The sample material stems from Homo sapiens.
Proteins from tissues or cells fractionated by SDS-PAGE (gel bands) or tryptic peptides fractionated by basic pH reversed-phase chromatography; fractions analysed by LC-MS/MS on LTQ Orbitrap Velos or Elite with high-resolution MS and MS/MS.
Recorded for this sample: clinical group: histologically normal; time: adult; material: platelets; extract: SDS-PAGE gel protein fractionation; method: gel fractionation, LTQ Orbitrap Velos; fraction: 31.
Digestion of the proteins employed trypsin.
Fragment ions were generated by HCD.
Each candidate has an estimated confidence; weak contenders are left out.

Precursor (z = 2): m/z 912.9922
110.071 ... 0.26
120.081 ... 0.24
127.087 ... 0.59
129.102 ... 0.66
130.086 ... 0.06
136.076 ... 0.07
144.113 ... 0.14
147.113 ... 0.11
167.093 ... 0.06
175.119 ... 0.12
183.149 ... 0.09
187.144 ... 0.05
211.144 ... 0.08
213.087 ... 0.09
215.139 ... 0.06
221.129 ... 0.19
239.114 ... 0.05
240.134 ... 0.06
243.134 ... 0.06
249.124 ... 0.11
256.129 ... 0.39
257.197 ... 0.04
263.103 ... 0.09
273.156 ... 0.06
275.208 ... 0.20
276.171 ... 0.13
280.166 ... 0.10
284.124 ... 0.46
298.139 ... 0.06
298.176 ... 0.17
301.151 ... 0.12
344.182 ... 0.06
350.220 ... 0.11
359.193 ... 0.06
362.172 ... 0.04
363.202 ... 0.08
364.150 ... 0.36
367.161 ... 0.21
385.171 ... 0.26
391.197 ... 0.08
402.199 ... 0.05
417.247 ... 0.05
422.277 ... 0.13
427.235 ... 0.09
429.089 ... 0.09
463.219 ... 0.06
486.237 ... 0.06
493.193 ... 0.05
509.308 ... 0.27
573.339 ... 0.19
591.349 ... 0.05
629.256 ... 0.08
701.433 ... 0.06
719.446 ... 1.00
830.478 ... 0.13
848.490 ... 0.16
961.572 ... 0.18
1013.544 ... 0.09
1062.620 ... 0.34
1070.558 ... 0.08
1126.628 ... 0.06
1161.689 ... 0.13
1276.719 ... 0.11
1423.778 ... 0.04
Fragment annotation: 719.446: y6+, 129.102: y1-H2O+, 284.124: b2-NH3+, 364.150: int. TFD, 1062.620: y9+, 509.308: y4+, 385.171: b3-NH3+, 120.081: imm. F, 275.208: y2+, 221.129: int. TF-CO, 573.339: int. PLSFK, 961.572: y8+, 298.176: int. PLS, 848.490: y7+, 144.113: a1+, 422.277: y3+, 1161.689: y10+, 276.171: int. FK, 830.478: y7-H2O+, 301.151: b2+, 147.113: y1+, 1276.719: y11+, 249.124: int. TF, 280.166: int. PLS-H2O, 183.149: int. PL-CO, 263.103: int. FD, 363.202: int. SFK, 211.144: int. PL, 243.134: int. LE, 215.139: int. TL, 463.219: int. TFDV, 344.182: int. TLE, 130.086: y1-NH3+, 701.433: y6-H2O+, 273.156: a2+, 493.193: int. ETFD, 402.199: b3+, 187.144: int. TL-CO, 1423.778: y12+, 362.172: int. FDV, 257.197: y2-H2O+
Suggested sequence: (carb)-KETFDVTLEPLSFKK, secure
PTMs: carbamylation on the N-terminus
Molecular formula: C84H133N19O26
Calculated monoisotopic mass: 1823.9669 Da
Precursor error: +1.6 ppm
Source protein: Coagulation factor XIII A chain (F13A1, P00488)
Residues: 571-585
Protein's organism: Homo sapiens
Stretches of unproven order: K1-E2, P10-L11